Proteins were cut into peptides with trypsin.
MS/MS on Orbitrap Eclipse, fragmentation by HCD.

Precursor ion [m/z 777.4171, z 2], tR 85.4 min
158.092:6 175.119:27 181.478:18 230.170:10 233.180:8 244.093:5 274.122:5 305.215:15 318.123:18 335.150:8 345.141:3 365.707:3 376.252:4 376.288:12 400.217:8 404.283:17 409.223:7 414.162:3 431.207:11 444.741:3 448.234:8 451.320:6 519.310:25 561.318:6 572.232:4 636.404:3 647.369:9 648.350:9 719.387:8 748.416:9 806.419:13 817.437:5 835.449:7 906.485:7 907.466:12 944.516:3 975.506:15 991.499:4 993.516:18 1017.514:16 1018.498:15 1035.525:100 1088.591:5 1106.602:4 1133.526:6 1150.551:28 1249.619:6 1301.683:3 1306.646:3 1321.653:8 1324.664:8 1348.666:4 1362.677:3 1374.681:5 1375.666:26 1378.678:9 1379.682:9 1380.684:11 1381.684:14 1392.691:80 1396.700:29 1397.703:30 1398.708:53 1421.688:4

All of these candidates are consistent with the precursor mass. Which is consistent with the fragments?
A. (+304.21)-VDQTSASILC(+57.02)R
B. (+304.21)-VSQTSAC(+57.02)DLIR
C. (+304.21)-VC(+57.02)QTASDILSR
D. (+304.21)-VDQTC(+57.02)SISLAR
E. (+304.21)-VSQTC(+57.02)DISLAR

A: (+304.21)-VDQTSASILC(+57.02)R. Matched fragment ions of the b and y series: 18 for A, 3 for B, 3 for C, 9 for D and 3 for E.

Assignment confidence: 0.99
Matched peaks:
  175.119 y1 +R
  335.150 y2 +C(+57.02)
  448.234 y3 +L
  561.318 y4 +I
  648.350 y5 +S
  719.387 y6 +A
  806.419 y7 +S
  907.466 y8 +T
  1035.525 y9 +Q
  1150.551 y10 +D
  404.283 b1 +(+304.21)-V
  519.310 b2 +D
  647.369 b3 +Q
  748.416 b4 +T
  835.449 b5 +S
  906.485 b6 +A
  993.516 b7 +S
  1106.602 b8 +I
  158.092 y1-NH3
  318.123 y2-NH3
  431.207 y3-NH3
  1017.514 y9-H2O
  1018.498 y9-NH3
  1133.526 y10-NH3
  817.437 b5-H2O
  975.506 b7-H2O
  1088.591 b8-H2O
  376.288 a1
  244.093 internal-DQ
  274.122 internal-LC(+57.02)
  345.141 internal-DQT
  305.215 intact tag